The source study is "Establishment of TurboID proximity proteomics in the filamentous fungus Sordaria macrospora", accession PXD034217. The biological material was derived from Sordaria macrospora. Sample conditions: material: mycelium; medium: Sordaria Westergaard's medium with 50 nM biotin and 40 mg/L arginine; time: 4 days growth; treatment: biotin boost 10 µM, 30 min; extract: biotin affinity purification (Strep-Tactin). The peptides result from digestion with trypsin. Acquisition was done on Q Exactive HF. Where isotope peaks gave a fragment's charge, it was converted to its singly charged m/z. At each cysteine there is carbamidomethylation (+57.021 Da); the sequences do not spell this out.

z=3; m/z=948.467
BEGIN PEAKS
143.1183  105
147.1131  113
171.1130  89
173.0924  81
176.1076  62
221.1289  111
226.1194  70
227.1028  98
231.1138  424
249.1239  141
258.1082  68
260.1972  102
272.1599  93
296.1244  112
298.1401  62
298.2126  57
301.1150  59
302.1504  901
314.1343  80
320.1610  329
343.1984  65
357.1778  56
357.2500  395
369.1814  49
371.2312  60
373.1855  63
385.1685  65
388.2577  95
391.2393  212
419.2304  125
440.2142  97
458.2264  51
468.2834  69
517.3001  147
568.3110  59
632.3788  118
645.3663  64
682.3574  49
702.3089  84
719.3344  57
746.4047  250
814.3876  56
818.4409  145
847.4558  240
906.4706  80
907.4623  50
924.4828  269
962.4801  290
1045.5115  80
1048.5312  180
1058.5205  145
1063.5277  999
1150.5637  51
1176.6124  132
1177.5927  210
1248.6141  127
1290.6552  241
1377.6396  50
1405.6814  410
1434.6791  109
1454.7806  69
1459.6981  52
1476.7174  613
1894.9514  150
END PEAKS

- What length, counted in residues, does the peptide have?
  Number of residues: 27.

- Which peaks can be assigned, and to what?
  147.1131 [y1], 260.1972 [y2], 357.2500 [y3], 632.3788 [y5], 818.4409 [y7], 1048.5312 [y9], 1248.6141 [y11], 1434.6791 [y13], 357.1778 [b3], 924.4828 [b9], 1150.5637 [b11], 468.2834 [y4-NH3], 906.4706 [b9-H2O], 907.4623 [b9-NH3], 258.1082 [internal GEA], 296.1244 [internal PES-H2O], 298.1401 [internal PAE], 314.1343 [internal PES], 373.1855 [internal FQP], 440.2142 [internal PAEAA]

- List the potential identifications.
  ELNKPAEAAPESATGEAETEADFQPLK
Confidence in the match: good, 90%

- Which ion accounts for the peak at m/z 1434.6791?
  At m/z 1434.6791: y13, corresponding to the last 13 residues (GEAETEADFQPLK), charge 1+.

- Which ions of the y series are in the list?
  y1, y2, y3, y5, y7, y9, y11 and y13.

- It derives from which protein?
  aspartyl aminopeptidase (SMACR_08078, A0A8S8ZSI8), residues 235 to 261.

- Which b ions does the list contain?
  b3, b9 and b11.